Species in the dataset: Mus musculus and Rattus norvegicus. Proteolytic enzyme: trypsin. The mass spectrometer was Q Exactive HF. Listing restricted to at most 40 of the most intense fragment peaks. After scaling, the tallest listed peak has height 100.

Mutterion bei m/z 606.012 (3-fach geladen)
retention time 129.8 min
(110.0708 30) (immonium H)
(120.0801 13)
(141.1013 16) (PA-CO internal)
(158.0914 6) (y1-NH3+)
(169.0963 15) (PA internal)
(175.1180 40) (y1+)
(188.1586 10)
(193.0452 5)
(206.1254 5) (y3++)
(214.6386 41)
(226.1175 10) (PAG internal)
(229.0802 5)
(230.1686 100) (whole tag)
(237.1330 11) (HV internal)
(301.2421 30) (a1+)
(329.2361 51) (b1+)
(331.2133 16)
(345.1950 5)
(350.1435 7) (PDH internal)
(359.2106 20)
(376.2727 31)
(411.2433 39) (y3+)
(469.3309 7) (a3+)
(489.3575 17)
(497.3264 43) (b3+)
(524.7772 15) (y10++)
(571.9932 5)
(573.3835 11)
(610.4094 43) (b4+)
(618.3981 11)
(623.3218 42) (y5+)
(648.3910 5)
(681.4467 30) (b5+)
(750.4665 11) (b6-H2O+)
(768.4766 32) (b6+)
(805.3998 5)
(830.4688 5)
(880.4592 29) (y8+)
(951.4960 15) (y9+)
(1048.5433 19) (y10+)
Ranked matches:
1. (tmt)-VPALASPAGSLPDHVR: 99%
Formula: C78[13C]4H135N22[15N]O23; Theoretical neutral mass: 1815.0206 Da; Observed mass: 1815.014 Da; Order taken from the database: P2-A3, G9-L11, P12-D13, H14-V15